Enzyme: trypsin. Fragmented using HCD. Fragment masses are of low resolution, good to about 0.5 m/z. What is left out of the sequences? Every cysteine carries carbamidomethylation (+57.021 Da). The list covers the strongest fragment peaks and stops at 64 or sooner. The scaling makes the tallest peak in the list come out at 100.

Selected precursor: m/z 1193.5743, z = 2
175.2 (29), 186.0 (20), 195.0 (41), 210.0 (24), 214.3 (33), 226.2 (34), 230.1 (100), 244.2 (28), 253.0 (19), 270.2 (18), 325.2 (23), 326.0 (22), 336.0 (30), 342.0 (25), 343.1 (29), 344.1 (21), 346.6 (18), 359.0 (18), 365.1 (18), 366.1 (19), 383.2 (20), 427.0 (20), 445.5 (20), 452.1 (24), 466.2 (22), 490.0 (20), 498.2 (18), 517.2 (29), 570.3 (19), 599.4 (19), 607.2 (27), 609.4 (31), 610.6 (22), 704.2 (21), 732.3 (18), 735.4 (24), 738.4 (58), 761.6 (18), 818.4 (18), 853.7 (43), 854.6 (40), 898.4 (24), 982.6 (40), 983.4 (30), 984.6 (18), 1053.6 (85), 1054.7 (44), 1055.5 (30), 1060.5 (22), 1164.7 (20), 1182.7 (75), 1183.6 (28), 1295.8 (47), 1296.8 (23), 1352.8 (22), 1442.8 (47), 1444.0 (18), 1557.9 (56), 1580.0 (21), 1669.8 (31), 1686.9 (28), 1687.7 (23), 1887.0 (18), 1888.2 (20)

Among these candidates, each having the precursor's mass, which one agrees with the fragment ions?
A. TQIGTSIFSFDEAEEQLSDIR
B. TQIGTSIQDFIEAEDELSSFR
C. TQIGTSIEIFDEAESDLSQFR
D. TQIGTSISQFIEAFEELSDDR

Choose B, TQIGTSIQDFIEAEDELSSFR. b and y ions matched: 5 for A, 12 for B, 5 for C and 4 for D.

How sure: almost certain, 99%
Assigned peaks:
ion	m/z
y1	175.2
y5	609.4
y6	738.4
y7	853.7
y8	982.6
y9	1053.6
y10	1182.7
y11	1295.8
y12	1442.8
y13	1557.9
b2	230.1
y10-H2O	1164.7
b3-H2O	325.2
b4-NH3	383.2
b6-H2O	570.3
y8 M+1	983.4
y9 M+1	1054.7
y10 M+1	1183.6
y11 M+1	1296.8
y12 M+1	1444.0